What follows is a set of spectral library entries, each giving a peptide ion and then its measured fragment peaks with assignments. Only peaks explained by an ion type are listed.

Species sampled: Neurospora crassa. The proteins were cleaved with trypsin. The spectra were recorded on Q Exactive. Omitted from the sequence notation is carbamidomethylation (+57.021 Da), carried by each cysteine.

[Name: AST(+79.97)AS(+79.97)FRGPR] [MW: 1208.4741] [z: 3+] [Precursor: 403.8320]
mass       Intensity  Annotation
--------------------------------
112.088    23         imm(R-NH3)
120.081    14         imm(F)
131.081    31         a2
141.066    4          b2-H2O
157.110    6          y1-H2O
158.093    21         y1-NH3
159.077    23         b2
175.119    100        y1
272.173    18         y2
316.686    18         y5++
329.194    14         y3
351.197    22         y6-H3PO4++
386.715    51         y7-H3PO4++
468.268    6          y4-NH3
Confidence: 0.85
Alternative assignments: AS(+79.97)TAS(+79.97)FRGPR, probability 0.10